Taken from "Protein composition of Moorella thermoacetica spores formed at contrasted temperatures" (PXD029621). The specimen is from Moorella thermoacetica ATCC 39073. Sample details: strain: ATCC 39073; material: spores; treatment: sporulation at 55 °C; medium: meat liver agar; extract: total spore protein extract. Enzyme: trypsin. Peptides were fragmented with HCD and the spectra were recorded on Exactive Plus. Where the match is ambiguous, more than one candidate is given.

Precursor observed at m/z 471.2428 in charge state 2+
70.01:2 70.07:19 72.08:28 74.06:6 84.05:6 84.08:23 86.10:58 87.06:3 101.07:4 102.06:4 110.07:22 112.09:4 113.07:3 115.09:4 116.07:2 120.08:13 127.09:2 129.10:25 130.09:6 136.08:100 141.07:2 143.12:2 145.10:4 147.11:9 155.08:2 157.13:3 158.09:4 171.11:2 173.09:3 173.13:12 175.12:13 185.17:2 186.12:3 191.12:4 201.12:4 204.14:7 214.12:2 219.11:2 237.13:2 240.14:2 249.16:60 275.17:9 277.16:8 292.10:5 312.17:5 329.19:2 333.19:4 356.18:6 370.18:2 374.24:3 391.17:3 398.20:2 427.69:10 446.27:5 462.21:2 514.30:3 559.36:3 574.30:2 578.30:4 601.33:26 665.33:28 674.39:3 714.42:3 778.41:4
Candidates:
1. YLSGM[+15.9949]VAGK	confident, 99%
Elemental formula: C41H68N10O13S; Precursor error: +2.4 ppm; Bond coverage: 7 of 8; Neutral mass: 940.471 Da; Order taken from the database: G4-M5
Marked peaks:
70.01 2 n/a
70.07 19 n/a
72.08 28 immonium V
74.06 6 n/a
84.05 6 n/a
84.08 23 immonium K-NH3
86.10 58 immonium L/I
87.06 3 n/a
101.07 4 n/a
102.06 4 n/a
110.07 22 n/a
112.09 4 n/a
113.07 3 n/a
115.09 4 n/a
116.07 2 n/a
120.08 13 n/a
127.09 2 n/a
129.10 25 y1-H2O+
130.09 6 y1-NH3+
136.08 100 immonium Y
141.07 2 n/a
143.12 2 VA-CO internal
145.10 4 n/a
147.11 9 y1+
155.08 2 n/a
157.13 3 n/a
158.09 4 n/a
171.11 2 VA internal
173.09 3 n/a
173.13 12 LS-CO internal
175.12 13 n/a
185.17 2 n/a
186.12 3 y2-H2O+
191.12 4 n/a
201.12 4 LS internal
204.14 7 y2+
214.12 2 n/a
219.11 2 n/a
237.13 2 n/a
240.14 2 n/a
249.16 60 a2+
275.17 9 y3+
277.16 8 b2+
292.10 5 SGM[+15.9949] internal
312.17 5 n/a
329.19 2 n/a
333.19 4 n/a
356.18 6 n/a
370.18 2 n/a
374.24 3 y4+
391.17 3 SGM[+15.9949]V internal
398.20 2 n/a
427.69 10 n/a
446.27 5 n/a
462.21 2 n/a
514.30 3 y6-CH4SO+
559.36 3 n/a
574.30 2 n/a
578.30 4 y6+
601.33 26 y7-CH4SO+
665.33 28 y7+
674.39 3 n/a
714.42 3 y8-CH4SO+
778.41 4 y8+